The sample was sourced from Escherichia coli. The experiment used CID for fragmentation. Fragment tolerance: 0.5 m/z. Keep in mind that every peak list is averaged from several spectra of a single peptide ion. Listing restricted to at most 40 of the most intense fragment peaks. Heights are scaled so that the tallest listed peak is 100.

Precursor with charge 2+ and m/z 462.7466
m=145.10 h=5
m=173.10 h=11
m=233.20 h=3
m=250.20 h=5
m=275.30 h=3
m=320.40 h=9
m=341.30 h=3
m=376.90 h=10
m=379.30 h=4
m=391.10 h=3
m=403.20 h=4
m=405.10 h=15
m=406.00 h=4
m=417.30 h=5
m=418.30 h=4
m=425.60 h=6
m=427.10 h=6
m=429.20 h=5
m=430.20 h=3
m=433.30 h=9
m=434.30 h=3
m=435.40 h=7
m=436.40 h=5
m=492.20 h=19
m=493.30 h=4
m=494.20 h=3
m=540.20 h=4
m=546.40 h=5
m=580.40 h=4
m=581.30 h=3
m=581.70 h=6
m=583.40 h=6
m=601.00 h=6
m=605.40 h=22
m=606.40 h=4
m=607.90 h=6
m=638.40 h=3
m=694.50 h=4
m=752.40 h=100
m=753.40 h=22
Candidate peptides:
1. TAFILECK (confident, 99%)
Modifications: none
Chemical formula: C42H69N9O12S
Calculated monoisotopic mass: 923.4786 Da
Protein: Tryptophan biosynthesis protein TrpCF (trpC, P00909)
Location: 49-56
Fragment ions: 250.20 y2 +CK; 379.30 y3 +E; 492.20 y4 +L; 605.40 y5 +I; 752.40 y6 +F; 376.90 y6++; 173.10 b2 +TA; 320.40 b3 +F; 433.30 b4 +I; 546.40 b5 +L; 233.20 y2-NH3; 145.10 a2; 434.30 b4 13C; 493.30 y4 13C; 606.40 y5 13C; 753.40 y6 13C